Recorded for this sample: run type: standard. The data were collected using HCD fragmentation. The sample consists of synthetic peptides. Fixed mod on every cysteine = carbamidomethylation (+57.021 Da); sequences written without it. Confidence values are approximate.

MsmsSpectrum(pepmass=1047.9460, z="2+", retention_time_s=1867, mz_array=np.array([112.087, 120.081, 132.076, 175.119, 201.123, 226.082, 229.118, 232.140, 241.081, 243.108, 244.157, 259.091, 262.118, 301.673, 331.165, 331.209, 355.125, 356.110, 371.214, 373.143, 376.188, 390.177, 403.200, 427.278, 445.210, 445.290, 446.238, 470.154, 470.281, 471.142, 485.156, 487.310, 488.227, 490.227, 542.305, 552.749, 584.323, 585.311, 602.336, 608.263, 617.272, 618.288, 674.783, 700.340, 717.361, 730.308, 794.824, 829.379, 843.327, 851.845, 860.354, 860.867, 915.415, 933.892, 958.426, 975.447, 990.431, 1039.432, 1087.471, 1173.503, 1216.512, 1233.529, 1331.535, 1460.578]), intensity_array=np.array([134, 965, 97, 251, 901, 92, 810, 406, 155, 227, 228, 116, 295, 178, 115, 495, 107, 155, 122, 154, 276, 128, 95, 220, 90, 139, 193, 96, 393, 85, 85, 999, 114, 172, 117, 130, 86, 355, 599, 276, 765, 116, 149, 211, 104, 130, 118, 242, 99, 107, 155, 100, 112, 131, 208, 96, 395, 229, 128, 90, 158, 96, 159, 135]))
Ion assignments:
y4	487.310
immonium F	120.081
a2	201.123
b2	229.118
y10²⁺	617.272
y5	602.336
y2	232.140
y16²⁺	990.431
y4-NH3	470.281
y5-NH3	585.311
int(FN)	262.118
y10-H2O²⁺	608.263
b3	376.188
y1	175.119
y7-NH3	829.379
parent-NH3²⁺	1039.432
int(NQ)	243.108
y6-NH3	700.340
y8-NH3	958.426
b4	490.227
y11-NH3	1331.535
y10-NH3	1216.512
int(EE-H2O)	241.081
y14²⁺	860.354
y11²⁺	674.783
y12-NH3	1460.578
immonium R-NH3	112.087
y15²⁺	933.892
y9²⁺	552.749
b6-NH3	730.308
int(FNQ)	390.177
y9-NH3	1087.471
y3-NH3	371.214
y13-NH3²⁺	794.824
int(EE)	259.091
b5	618.288
y8²⁺	488.227
y14-NH3²⁺	851.845
y6	717.361
y10	1233.529
y8	975.447
y5-H2O	584.323
Possible identities:
- DLFNQEDEEEEDDVRGR 99%
Modified residues: none | Chemical formula: C84H127N25O38 | Precursor error: +0.0 ppm | Bonds covered: 14 of 16 | Neutral mass: 2093.877 Da | Residues the ladder does not order: V14-R15